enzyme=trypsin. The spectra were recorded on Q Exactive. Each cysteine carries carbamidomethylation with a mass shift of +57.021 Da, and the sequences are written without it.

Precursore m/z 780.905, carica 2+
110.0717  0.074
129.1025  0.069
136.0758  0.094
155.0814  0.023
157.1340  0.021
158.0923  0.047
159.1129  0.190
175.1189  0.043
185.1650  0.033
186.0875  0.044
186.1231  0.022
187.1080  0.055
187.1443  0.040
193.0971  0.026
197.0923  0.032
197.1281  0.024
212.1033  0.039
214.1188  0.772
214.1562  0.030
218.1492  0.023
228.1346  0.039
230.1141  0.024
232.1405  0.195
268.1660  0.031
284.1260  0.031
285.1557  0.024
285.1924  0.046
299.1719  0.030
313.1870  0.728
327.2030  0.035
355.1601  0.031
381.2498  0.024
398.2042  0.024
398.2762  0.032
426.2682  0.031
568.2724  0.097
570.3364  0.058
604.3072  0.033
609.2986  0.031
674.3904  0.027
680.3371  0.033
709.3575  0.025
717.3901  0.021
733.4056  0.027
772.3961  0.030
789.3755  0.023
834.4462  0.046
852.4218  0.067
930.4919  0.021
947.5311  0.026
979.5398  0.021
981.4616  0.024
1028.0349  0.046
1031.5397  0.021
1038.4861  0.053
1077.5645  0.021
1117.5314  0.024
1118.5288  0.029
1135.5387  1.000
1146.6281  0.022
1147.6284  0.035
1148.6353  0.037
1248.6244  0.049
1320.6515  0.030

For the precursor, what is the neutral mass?
1559.795 Da [(m/z − 1.00728) × 2].

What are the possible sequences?
1) VNVIPGEATAYVDGR (99%)

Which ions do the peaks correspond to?
Y immonium 136.0758, internal-PG 155.0814, y1-17 158.0923, y1 175.1189, a2 186.1231, b2-17 197.0923, b2 214.1188, y2 232.1405, internal-IPG 268.1660, internal-PGE 284.1260, a3 285.1924, b3 313.1870, internal-NVI 327.2030, internal-PGEA 355.1601, a4 398.2762, b4 426.2682, y11^2 568.2724, y5 609.2986, y6 680.3371, prec-17^2 772.3961, y8 852.4218, y9 981.4616, y10 1038.4861, y11-18 1117.5314, y11-18 13C 1118.5288, y11 1135.5387, y12 1248.6244
Probable co-eluting peptide: QIEDELTYPGQIR [z=2] - y5 570.3364, y7 834.4462, y8 947.5311, y11 1320.6515